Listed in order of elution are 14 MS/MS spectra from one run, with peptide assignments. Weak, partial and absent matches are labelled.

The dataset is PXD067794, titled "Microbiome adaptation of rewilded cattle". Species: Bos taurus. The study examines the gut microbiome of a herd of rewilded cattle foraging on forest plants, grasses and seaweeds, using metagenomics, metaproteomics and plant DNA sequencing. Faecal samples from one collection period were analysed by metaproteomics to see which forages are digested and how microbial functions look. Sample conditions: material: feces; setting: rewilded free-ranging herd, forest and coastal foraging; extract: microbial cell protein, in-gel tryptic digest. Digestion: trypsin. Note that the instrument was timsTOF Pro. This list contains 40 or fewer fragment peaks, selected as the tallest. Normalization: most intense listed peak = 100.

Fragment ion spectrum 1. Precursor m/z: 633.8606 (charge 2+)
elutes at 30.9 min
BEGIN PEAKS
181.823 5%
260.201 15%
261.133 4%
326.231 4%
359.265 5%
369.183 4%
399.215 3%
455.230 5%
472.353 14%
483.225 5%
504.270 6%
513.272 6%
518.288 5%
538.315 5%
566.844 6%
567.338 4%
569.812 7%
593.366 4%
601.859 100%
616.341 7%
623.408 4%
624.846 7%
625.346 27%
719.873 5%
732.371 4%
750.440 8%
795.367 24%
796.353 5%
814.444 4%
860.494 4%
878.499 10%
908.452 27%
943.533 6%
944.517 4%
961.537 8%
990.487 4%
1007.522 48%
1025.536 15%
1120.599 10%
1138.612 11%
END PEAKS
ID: KLM(+15.99)QYDIVIK
Est. probability: 99%
What each peak is: y2 = 260.201, y3 = 359.265, y4 = 472.353, y6 = 750.440, y7 = 878.499, y8 = 1025.536, y8^2+ = 513.272, y9 = 1138.612, y9^2+ = 569.812, b6 = 795.367, b7 = 908.452, b8 = 1007.522, b8^2+ = 504.270, b9 = 1120.599, y7-H2O = 860.494, y8-CH4SO = 961.537, b5-CH4SO = 616.341, b8-NH3 = 990.487, precursor-CH4SO^2+ = 601.859, precursor-H2O^2+ = 624.846, precursor-NH3^2+ = 625.346

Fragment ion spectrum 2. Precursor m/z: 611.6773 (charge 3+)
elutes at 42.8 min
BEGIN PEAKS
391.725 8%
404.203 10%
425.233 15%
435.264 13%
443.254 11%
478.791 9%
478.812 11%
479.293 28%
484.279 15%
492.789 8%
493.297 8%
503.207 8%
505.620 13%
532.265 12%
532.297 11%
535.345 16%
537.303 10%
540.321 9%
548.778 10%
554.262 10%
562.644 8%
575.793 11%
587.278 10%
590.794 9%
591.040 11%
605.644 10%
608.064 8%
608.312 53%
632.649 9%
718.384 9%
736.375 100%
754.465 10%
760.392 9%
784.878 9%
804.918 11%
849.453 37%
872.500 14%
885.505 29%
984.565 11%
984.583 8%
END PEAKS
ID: EKVVTTLNVIQAQYAR
Est. probability: 90%
What each peak is: y5 = 608.312, y6 = 736.375, y7 = 849.453, y7^2+ = 425.233, b8 = 885.505, b8^2+ = 443.254, b9 = 984.565, b9^2+ = 492.789, b9-NH3^2+ = 484.279, b10-H2O^2+ = 540.321

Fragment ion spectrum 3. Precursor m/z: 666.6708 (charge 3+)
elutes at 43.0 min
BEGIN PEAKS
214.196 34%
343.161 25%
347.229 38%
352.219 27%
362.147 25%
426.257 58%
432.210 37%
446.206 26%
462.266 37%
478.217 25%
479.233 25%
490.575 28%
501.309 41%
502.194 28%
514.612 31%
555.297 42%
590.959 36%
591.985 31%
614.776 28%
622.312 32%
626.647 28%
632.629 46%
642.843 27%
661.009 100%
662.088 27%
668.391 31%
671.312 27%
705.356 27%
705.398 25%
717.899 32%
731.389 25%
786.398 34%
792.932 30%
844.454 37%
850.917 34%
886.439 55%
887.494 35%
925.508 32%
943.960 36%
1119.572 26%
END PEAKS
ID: LNAEHDGTFYFKIDTVK
Est. probability: 60%
Competing matches: other (40%)
What each peak is: y3 = 347.229, y6^2+ = 352.219, y15^3+ = 590.959

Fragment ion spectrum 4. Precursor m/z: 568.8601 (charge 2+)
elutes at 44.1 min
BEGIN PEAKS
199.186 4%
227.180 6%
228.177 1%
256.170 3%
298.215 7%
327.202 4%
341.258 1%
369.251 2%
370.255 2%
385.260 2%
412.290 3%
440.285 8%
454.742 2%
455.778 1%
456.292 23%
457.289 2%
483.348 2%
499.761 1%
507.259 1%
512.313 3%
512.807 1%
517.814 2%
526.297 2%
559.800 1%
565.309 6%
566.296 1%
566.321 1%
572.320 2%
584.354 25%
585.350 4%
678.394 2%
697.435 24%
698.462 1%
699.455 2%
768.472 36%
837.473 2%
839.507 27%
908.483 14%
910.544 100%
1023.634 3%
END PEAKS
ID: LIRGGSLPPVK
Est. probability: 65%
Competing matches: other (35%)
What each peak is: y4 = 440.285, y9 = 910.544, y9^2+ = 455.778, y10 = 1023.634, y10^2+ = 512.313, b2 = 227.180, b6 = 584.354, b7 = 697.435

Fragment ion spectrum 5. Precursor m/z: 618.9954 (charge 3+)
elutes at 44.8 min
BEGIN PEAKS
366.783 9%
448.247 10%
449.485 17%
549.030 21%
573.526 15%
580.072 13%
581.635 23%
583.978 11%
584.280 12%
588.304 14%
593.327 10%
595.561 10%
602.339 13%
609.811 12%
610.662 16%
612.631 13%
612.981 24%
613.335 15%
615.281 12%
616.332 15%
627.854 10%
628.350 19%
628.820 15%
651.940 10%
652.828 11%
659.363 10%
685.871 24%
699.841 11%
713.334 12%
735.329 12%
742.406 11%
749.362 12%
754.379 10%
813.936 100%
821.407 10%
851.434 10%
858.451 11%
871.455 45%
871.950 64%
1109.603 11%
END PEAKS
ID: LDGSLDFKKNWIQYK
Est. probability: 90%
What each peak is: y6 = 851.434, y9^2+ = 627.854, y13^2+ = 813.936, y14^2+ = 871.455, b11^2+ = 652.828, b8-H2O = 858.451, precursor-H2O^3+ = 612.981, y14^2+ isotope = 871.950

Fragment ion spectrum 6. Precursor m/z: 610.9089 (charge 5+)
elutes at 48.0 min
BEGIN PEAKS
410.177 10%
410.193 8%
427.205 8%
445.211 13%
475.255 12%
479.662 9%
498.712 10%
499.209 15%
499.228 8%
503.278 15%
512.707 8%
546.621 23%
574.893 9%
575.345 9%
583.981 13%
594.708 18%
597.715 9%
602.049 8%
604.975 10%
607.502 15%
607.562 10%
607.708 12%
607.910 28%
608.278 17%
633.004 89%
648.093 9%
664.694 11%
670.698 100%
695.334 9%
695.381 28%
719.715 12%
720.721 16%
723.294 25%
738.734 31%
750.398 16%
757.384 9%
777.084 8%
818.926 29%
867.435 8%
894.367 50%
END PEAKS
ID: M(+15.99)PVTYDNGFLFIHTDKPVYTPHQSVK
Est. probability: 90%
What each peak is: y6 = 695.381, y13^2+ = 750.398, y14^2+ = 818.926, y15^3+ = 583.981, y16^3+ = 633.004, y17^3+ = 670.698, y18^3+ = 719.715, y19^3+ = 738.734, b4 = 445.211, b5 = 608.278, b6 = 723.294, b8 = 894.367, b4-H2O = 427.205, precursor-NH3^5+ = 607.502, int. YTPH = 499.228, precursor-NH3^5+ isotope = 607.708, precursor-NH3^5+ 2nd isotope = 607.910

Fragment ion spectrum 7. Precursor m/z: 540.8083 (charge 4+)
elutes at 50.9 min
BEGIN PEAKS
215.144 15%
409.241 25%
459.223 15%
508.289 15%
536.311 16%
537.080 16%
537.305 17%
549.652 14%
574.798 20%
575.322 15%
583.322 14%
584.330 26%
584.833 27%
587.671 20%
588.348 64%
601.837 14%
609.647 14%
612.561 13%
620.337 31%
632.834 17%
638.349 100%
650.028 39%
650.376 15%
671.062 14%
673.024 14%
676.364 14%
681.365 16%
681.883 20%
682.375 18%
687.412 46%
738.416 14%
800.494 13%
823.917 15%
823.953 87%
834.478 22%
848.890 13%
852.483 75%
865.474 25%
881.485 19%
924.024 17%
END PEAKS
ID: LVTSIGNIVNHDPIVGDRLK
Est. probability: 90%
What each peak is: y5 = 588.348, y6 = 687.412, y7 = 800.494, y10^2+ = 575.322, y12^2+ = 681.883, y13^2+ = 738.416, y15^2+ = 823.953, y17^2+ = 924.024, y18^3+ = 650.028, precursor-H2O^4+ = 536.311

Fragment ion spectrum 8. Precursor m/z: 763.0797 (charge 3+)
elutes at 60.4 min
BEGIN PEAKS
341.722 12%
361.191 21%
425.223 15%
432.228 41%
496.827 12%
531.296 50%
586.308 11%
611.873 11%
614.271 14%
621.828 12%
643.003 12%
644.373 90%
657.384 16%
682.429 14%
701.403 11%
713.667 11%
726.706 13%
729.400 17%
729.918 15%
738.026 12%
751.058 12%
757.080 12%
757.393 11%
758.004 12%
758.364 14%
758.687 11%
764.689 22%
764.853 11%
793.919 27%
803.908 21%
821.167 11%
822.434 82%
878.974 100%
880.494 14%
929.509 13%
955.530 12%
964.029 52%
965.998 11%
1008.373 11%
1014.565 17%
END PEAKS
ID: FNVAVIGEM(+15.99)KPGFQAPIIPSR
Est. probability: 90%
What each peak is: y6 = 682.429, y6^2+ = 341.722, y13^2+ = 729.400, y14^2+ = 793.919, y15^2+ = 822.434, y16^2+ = 878.974, y18^2+ = 964.029, b3 = 361.191, b4 = 432.228, b5 = 531.296, b6 = 644.373, b7 = 701.403, y18-NH3^2+ = 955.530, precursor-H2O^3+ = 757.080, precursor-NH3^3+ = 757.393

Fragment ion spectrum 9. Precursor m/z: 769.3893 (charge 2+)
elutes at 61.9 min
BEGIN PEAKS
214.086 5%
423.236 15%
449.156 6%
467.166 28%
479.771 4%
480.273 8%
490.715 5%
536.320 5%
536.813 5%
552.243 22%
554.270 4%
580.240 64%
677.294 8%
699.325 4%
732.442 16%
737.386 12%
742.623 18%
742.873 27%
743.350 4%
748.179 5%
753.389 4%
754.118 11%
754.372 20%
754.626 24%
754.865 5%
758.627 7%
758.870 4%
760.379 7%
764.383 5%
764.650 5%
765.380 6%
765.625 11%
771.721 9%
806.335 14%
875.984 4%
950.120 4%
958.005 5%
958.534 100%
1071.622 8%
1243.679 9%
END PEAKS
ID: FM(+15.99)GDLPEPVLFTR
Est. probability: 99%
What each peak is: y3 = 423.236, y4 = 536.320, y6 = 732.442, y8 = 958.534, y8^2+ = 479.771, y9 = 1071.622, y11 = 1243.679, b4 = 467.166, b5 = 580.240, b6 = 677.294, b7 = 806.335, b4-H2O = 449.156, precursor-CH4SO^2+ = 737.386, precursor-H2O^2+ = 760.379

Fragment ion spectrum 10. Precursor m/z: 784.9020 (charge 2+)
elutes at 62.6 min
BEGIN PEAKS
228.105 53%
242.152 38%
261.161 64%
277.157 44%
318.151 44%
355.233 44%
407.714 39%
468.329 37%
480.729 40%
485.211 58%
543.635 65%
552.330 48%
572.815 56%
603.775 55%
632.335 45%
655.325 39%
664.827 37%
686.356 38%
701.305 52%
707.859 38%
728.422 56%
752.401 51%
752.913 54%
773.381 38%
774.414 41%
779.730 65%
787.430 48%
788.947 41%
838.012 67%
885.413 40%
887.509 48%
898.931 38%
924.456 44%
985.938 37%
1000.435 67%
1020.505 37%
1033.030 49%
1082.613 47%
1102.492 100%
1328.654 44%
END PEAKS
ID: LQIITDFDM(+15.99)TLSR
Est. probability: 90%
What each peak is: y7 = 885.413, y8 = 1000.435, b2 = 242.152, b3 = 355.233, y11-H2O^2+ = 655.325, b5-NH3 = 552.330

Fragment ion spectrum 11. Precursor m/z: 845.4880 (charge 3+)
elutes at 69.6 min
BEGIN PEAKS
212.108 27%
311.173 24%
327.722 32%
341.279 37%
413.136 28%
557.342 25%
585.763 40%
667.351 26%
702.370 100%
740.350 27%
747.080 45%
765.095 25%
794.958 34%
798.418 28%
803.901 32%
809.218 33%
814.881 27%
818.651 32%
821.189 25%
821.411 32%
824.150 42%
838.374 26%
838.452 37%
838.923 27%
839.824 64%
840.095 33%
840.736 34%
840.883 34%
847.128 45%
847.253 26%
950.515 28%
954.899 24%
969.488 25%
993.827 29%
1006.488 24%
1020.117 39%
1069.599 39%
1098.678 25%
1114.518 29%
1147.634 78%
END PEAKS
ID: KIVGAM(+15.99)VQIITYRDYLPLVLGR
Est. probability: 60%
Competing matches: other (40%)
What each peak is: y6^2+ = 327.722, y20^3+ = 765.095, precursor-NH3^3+ = 839.824

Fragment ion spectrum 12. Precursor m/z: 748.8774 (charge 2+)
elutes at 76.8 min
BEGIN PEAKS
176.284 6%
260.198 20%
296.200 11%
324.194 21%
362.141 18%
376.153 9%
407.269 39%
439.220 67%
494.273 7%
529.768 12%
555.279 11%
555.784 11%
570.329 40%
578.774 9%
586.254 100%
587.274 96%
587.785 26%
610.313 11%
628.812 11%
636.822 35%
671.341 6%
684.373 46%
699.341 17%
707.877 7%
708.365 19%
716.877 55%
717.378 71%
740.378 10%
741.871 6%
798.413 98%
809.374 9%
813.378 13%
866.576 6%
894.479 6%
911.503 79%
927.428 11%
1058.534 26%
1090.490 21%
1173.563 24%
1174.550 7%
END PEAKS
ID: (-17.03)-QLVDM(+15.99)LNNYFIK
Est. probability: 99%
What each peak is: y2 = 260.198, y3 = 407.269, y4 = 570.329, y5 = 684.373, y6 = 798.413, y7 = 911.503, y8 = 1058.534, y8^2+ = 529.768, y9 = 1173.563, y10^2+ = 636.822, b3 = 324.194, b4 = 439.220, b5 = 586.254, b6 = 699.341, b7 = 813.378, b8 = 927.428, b9 = 1090.490, y7-NH3 = 894.479, y9-NH3^2+ = 578.774, a3 = 296.200, a6 = 671.341, precursor-CH4SO^2+ = 716.877, int. VDM(+15.99) = 362.141, int. DM(+15.99)L = 376.153, precursor-CH4SO^2+ isotope = 717.378

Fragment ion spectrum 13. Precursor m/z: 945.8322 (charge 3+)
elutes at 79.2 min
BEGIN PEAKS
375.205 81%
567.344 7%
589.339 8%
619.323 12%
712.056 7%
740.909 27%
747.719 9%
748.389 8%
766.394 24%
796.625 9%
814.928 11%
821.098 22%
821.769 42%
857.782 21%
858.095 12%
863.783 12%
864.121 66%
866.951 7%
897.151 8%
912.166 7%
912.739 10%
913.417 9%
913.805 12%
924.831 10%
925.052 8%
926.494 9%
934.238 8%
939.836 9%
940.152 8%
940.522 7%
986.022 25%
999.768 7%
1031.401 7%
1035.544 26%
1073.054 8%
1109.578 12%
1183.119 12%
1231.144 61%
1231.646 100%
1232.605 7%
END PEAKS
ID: VFQPFFVELTM(+15.99)PYSVIRGEAFTLK
Est. probability: 90%
What each peak is: y10^2+ = 567.344, y13^2+ = 740.909, y17^2+ = 986.022, y18^2+ = 1035.544, y21^2+ = 1231.144, y21^3+ = 821.098, y22^3+ = 863.783, b3 = 375.205, b5 = 619.323, b6 = 766.394, b6-H2O = 748.389, precursor-H2O^3+ = 939.836, precursor-NH3^3+ = 940.152, y21^2+ isotope = 1231.646

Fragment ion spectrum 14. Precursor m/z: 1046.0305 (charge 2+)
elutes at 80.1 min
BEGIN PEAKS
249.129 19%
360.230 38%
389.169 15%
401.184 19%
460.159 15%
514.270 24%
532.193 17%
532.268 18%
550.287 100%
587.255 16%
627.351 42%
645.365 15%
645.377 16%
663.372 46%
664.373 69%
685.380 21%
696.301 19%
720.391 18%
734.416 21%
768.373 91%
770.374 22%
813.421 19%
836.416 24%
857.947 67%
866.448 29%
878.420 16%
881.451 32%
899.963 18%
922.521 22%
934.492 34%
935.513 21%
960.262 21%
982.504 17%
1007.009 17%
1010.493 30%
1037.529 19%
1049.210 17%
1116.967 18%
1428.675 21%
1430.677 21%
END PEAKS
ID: TSFTLIGDVFELNFM(+15.99)NVK
Est. probability: 90%
What each peak is: y3 = 360.230, y6 = 768.373, y7 = 881.451, y8 = 1010.493, y12 = 1428.675, b5 = 550.287, b6 = 663.372, b7 = 720.391, b9 = 934.492, b5-H2O = 532.268, b6-H2O = 645.365, precursor-NH3^2+ = 1037.529